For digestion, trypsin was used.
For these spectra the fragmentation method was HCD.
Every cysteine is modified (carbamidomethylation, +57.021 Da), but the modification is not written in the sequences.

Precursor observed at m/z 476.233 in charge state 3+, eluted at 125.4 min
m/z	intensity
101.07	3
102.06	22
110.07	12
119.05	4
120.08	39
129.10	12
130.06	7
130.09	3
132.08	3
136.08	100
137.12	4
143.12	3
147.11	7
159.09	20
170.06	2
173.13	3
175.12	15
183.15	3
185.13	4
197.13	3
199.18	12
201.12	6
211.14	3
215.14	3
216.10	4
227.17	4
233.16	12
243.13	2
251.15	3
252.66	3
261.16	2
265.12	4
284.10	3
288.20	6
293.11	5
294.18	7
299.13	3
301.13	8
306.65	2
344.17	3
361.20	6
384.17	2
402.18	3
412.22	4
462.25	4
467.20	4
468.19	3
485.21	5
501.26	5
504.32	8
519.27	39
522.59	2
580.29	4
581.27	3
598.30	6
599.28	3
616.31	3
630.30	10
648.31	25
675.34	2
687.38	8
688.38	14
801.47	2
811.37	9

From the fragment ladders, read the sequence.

The precursor has m/z 476.233 and charge 3+, which gives a neutral mass of 1425.677 Da.

y series, read from the C-terminus, beginning at water plus a proton (19.018):
y1 175.12: +156.10 = R
y2 361.20: +186.08 = W
y3 462.25: +101.05 = T
y4 519.27: +57.02 = G
y5 648.31: +129.04 = E
y6 811.37: +163.06 = Y
From the end of the y ladder to the whole peptide (MH+): 615.31 = a gap, left open

b ions in order from the N-terminus, measured from a proton (1.007):
b2 301.13: +300.12 = a mass that would fit H + Y, or N + W
b3 402.18: +101.05 = T
b5 616.31: +214.13 = a mass that would fit L/I + T

Combined: [gap 300.12]T[gap 214.13]YEGTWR. These steps give only the mass of each gap.

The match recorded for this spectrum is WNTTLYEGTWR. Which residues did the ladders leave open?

WN weighs 300.122, for the gap of 300.12.
TL weighs 214.132, for the gap of 214.13.
Total: 1425.668 Da calculated, 1425.677 Da from the precursor.

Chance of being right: 99%
What each peak is:
102.06	imm. E
136.08	imm. Y
159.09	imm. W
175.12	y1
197.13	TL-H2O internal
215.14	TL internal
216.10	NT internal
265.12	YE-CO internal
284.10	b2-NH3
293.11	YE internal
301.13	b2
344.17	y2-NH3
361.20	y2
384.17	b3-H2O
402.18	b3
462.25	y3
485.21	b4-H2O
501.26	y4-H2O
519.27	y4
598.30	b5-H2O
599.28	b5-NH3
616.31	b5
630.30	y5-H2O
648.31	y5
811.37	y6